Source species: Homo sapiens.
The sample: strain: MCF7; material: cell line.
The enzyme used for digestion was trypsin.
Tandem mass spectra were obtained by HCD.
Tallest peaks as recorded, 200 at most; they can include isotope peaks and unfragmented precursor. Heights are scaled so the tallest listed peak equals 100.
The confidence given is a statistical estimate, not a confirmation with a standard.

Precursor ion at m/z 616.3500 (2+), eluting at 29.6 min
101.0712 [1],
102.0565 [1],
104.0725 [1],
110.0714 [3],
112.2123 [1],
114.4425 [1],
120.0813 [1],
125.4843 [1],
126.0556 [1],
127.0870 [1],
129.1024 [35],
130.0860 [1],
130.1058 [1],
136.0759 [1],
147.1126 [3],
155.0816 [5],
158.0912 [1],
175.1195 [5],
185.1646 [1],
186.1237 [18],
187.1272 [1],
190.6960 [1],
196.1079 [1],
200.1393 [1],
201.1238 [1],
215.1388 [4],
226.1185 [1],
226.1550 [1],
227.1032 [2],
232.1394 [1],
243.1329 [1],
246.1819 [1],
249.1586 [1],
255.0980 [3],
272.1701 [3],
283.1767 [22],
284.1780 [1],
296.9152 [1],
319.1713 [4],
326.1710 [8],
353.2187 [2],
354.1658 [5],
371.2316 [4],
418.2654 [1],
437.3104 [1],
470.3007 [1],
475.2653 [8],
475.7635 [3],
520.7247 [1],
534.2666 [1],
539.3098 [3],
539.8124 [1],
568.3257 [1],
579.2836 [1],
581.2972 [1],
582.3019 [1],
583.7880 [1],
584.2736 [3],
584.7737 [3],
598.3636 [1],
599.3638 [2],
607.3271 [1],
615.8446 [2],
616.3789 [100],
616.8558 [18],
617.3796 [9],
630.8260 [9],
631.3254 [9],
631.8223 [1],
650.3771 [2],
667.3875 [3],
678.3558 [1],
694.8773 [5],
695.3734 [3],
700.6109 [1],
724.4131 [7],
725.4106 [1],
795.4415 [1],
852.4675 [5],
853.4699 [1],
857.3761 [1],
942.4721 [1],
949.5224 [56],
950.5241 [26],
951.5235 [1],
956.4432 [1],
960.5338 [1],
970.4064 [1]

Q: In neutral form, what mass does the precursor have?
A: Computed: 1230.685 Da. Method: (m/z − 1.00728) × 2.

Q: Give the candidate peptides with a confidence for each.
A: PGKPGAGPAQVPR [99%]

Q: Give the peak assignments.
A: [(101.0712, "immonium Q"), (127.0870, "a2"), (155.0816, "b2"), (158.0912, "y1-NH3"), (175.1195, "y1"), (186.1237, "internal GK"), (187.1272, "internal GK M+1"), (226.1185, "internal PGA"), (226.1550, "internal KP"), (272.1701, "y2"), (283.1767, "b3"), (284.1780, "b3 M+1"), (475.2653, "y10²⁺"), (475.7635, "y10²⁺ M+1"), (539.3098, "y11²⁺"), (539.8124, "y11²⁺ M+1"), (667.3875, "y6"), (724.4131, "y7"), (725.4106, "y7 M+1"), (795.4415, "y8"), (852.4675, "y9"), (853.4699, "y9 M+1"), (949.5224, "y10"), (950.5241, "y10 M+1"), (951.5235, "y10 M+2"), (960.5338, "b11")]

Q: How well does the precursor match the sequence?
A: The expected m/z is 616.3489, making the error +1.7 ppm.